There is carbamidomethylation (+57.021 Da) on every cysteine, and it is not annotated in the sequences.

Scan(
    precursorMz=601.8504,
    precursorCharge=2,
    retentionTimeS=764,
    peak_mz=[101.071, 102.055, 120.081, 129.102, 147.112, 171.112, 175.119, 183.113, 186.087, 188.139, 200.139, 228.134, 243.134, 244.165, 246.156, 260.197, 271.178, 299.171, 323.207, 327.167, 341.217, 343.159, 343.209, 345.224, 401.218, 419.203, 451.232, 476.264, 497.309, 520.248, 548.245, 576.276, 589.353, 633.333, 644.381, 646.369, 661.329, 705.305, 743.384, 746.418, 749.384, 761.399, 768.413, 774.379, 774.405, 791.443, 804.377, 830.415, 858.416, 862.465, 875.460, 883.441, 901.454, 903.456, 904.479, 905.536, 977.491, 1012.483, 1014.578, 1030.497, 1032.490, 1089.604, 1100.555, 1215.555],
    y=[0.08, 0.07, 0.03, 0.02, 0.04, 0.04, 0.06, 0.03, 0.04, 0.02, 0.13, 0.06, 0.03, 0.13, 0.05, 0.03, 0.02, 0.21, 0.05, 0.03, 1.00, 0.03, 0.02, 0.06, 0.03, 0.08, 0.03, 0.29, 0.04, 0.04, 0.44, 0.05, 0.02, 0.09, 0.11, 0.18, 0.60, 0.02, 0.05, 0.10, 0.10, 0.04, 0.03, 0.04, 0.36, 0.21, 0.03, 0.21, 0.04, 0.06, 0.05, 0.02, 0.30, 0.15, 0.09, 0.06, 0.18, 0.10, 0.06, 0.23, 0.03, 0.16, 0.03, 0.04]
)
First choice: IGQLFFGVPPK [very high, 99%]
Formula: C60H91N13O13
Backbone bonds with an ion: 9 of 10
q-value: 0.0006
Precursor neutral mass: 1201.686 Da
Residues the ladder does not order: G7-V8
Identified fragments: 101.07 (immonium Q), 120.08 (immonium F), 129.10 (y1-H2O), 147.11 (y1), 171.11 (b2), 244.17 (y2), 271.18 (a3), 299.17 (b3), 323.21 (y3-H2O), 341.22 (y3), 401.22 (int FGVP), 451.23 (int FFGV), 497.31 (y5), 644.38 (y6), 791.44 (y7), 1089.60 (y10)

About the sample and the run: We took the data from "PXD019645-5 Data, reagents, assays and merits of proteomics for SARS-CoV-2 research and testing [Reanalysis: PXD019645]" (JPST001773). enzyme=trypsin. Measured on Orbitrap Fusion Lumos.